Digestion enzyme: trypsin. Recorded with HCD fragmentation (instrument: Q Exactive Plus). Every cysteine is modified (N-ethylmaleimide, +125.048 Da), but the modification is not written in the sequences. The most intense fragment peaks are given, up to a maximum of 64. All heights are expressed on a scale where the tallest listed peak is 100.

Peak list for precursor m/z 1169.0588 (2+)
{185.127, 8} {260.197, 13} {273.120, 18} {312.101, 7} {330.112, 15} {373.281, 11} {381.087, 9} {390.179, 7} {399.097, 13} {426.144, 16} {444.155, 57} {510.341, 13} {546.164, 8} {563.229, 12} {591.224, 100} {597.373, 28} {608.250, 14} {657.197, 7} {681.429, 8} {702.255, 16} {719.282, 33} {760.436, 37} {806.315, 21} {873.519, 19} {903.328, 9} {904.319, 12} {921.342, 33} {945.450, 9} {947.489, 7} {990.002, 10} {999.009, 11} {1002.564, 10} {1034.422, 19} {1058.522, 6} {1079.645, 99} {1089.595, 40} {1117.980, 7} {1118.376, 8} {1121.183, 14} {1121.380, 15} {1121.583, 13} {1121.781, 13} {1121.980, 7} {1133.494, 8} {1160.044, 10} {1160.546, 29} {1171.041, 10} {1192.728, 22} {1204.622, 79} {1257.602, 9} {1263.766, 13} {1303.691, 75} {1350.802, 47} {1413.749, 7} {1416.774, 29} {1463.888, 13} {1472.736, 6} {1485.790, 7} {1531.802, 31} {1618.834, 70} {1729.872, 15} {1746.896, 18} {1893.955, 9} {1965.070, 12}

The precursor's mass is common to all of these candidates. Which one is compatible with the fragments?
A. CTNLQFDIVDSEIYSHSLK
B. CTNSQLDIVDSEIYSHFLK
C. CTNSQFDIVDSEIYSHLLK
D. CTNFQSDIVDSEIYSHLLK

Option: D; peptide: CTNFQSDIVDSEIYSHLLK. Count of matched b and y ions: 5 for A, 5 for B, 20 for C and 24 for D.

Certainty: high
Peak assignments:
- y(2), 260.20
- b(2)-H2O, 312.10
- b(2), 330.11
- y(3), 373.28
- int(NFQ), 390.18
- b(3)-H2O, 426.14
- b(3), 444.16
- y(4), 510.34
- a(4), 563.23
- b(4), 591.22
- y(5), 597.37
- b(5)-NH3, 702.26
- b(5), 719.28
- y(6), 760.44
- b(6), 806.32
- y(7), 873.52
- b(7)-H2O, 903.33
- b(7)-NH3, 904.32
- b(7), 921.34
- y(16) 2+, 947.49
- y(8), 1002.56
- b(8), 1034.42
- y(9), 1089.60
- b(9), 1133.49
- precursor-H2O 2+, 1160.04
- precursor-NH3 2+, 1160.55
- y(10), 1204.62
- y(11), 1303.69
- y(12), 1416.77
- y(13), 1531.80
- y(14), 1618.83
- y(15)-NH3, 1729.87
- y(15), 1746.90
- y(16), 1893.96